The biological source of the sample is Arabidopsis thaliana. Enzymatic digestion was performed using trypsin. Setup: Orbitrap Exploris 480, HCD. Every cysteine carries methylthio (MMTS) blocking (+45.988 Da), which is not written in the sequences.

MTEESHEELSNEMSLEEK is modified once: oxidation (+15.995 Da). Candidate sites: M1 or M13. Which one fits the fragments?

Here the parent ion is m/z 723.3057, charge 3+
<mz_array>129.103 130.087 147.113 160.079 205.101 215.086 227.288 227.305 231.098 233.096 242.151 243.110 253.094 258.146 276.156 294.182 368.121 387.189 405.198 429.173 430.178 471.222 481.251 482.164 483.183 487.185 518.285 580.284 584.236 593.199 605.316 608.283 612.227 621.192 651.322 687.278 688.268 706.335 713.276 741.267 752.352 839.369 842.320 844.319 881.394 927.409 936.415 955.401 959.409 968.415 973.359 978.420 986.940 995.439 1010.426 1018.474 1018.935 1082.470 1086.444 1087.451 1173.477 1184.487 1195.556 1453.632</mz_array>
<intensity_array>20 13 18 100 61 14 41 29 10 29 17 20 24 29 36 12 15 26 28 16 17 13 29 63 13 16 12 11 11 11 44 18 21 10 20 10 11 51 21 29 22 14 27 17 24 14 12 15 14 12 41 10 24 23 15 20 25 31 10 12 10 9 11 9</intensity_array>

Site assignment: M13 (MTEESHEELSNEM(+15.99)SLEEK). Looking at b2 at 233.096, b8 at 973.359 and y9 at 1082.470, the match is with M13, not with M1.

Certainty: 99%
Marked peaks: y1 147.113; y2 276.156; y3 405.198; y4 518.285; y5 605.316; y6 752.352; y7 881.394; y8 995.439; y9 1082.470; y10 1195.556; y12 1453.632; y14^2 839.369; y16^2 968.415; y17^2 1018.935; b2 233.096; b7 844.319; b8 973.359; b8^2 487.185; b9 1086.444; b10 1173.477; y1-H2O 129.103; y1-NH3 130.087; y2-H2O 258.146; y3-H2O 387.189; y8-NH3 978.420; y9-CH4SO 1018.474; y16-CH4SO^2 936.415; y16-H2O^2 959.409; y17-CH4SO^2 986.940; y17-NH3^2 1010.426; b2-H2O 215.086; a2 205.101; TE internal 231.098; EESH internal 483.183; b9 isotope 1087.451